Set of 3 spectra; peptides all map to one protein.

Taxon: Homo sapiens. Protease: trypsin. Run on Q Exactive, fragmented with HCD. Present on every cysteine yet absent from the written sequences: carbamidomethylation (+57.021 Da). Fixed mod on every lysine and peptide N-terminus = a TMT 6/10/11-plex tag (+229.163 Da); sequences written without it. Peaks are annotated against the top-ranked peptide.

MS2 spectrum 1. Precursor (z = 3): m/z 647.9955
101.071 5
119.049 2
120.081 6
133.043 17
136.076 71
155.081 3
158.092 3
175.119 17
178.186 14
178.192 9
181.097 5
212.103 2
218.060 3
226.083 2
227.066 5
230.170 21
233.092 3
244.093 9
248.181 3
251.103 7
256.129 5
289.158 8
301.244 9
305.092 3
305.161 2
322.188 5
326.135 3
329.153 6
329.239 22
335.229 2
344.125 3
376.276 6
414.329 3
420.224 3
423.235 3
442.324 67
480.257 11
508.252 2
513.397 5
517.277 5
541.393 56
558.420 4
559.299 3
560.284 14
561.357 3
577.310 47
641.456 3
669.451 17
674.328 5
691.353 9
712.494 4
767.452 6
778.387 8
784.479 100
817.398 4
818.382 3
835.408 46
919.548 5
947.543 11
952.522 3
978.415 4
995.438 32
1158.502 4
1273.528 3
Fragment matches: y1 +R 175.12, y2 +F 322.19, y3 +T 423.24, y4 +G 480.26, y5 +P 577.31, y5^2 289.16, y6 +N 691.35, y7 +S 778.39, y8 +G 835.41, y9 +C 995.44, y10 +Y 1158.50, y11 +D 1273.53, b1 +V 329.24, b2 +L 442.32, b3 +V 541.39, b4 +Q 669.45, b5 +D 784.48, b6 +Y 947.54, y1-NH3 158.09, y2-NH3 305.16, y5-H2O 559.30, y5-NH3 560.28, y6-NH3 674.33, y8-H2O 817.40, y8-NH3 818.38, y9-NH3 978.42, b5-NH3 767.45, a1 301.24, a2 414.33, a3 513.40, a4 641.46, a6 919.55, int PG 155.08, int NP 212.10, int CG 218.06, int QD 244.09, int PGT 256.13, int CGS 305.09, immonium Q 101.07, immonium F 120.08, immonium C(cam) 133.04, immonium Y 136.08, whole tag 230.17
Match: VLVQDYCGSNPGTFR
Confidence: very high, 99%

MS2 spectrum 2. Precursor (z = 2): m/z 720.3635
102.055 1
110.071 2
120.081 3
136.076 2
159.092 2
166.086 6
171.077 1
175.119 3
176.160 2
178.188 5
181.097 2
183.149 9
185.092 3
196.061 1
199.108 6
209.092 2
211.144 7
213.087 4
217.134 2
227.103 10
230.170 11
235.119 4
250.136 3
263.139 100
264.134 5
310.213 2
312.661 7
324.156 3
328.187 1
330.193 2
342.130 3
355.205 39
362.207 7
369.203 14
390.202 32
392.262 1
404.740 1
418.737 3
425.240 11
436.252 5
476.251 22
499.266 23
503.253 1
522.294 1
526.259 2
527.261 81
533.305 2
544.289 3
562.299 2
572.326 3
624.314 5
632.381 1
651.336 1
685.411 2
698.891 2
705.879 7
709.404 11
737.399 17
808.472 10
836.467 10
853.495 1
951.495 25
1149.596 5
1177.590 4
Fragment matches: y1 +F 166.09, y2 +P 263.14, b1 +C 390.20, b2 +H 527.26, b3 +P 624.31, b4 +L 737.40, b5 +V 836.47, b5^2 418.74, b6 +D 951.50, b6^2 476.25, b8 +PE 1177.59, a1 362.21, a2 499.27, a4 709.40, a5 808.47, a8 1149.60, int PL-CO 183.15, int DP-CO 185.09, int PE-CO 199.11, int PE-H2O 209.09, int PL 211.14, int DP 213.09, int PE 227.10, int HP 235.12, int PLV 310.21, int PEP 324.16, int LVD 328.19, int DPE 342.13, int PLVD 425.24, int PLVDP 522.29, int PLVDPE 651.34, immonium E 102.06, immonium H 110.07, immonium F 120.08, whole tag 230.17
Match: CHPLVDPEPF
Confidence: very high, 99%

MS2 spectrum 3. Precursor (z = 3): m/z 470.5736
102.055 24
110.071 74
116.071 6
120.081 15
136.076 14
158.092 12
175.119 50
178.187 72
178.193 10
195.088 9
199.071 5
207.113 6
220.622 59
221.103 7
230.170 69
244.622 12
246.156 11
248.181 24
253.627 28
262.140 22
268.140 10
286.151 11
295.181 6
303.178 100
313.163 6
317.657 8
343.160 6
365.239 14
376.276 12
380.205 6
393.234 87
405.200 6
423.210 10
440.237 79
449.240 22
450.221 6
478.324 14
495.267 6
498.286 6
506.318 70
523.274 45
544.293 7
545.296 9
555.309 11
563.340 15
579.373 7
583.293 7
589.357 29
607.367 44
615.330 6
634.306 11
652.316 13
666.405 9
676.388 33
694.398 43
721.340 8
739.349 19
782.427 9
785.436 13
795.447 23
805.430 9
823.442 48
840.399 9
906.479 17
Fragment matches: y1 +R 175.12, y2 +A 246.16, y3 +G 303.18, y4 +H 440.24, y4^2 220.62, b1 +Y 393.23, b2 +L 506.32, b3 +T 607.37, b4 +S 694.40, b5 +E 823.44, y1-NH3 158.09, y3-NH3 286.15, y4-NH3 423.21, y5-CH4SO 523.27, y6-CH4SO 652.32, y7-CH4SO 739.35, y8-CH4SO 840.40, b3-H2O 589.36, b4-H2O 676.39, b5-H2O 805.43, b6-CH4SO 906.48, a1 365.24, a2 478.32, a3 579.37, a4 666.41, a5 795.45, p-CH4SO^3 449.24, int HG 195.09, immonium E 102.06, immonium H 110.07, immonium Y 136.08, whole tag 230.17
Match: YLTSEM(+15.99)HGAR
Confidence: very high, 99%

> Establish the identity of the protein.
von Willebrand factor (VWF, P04275).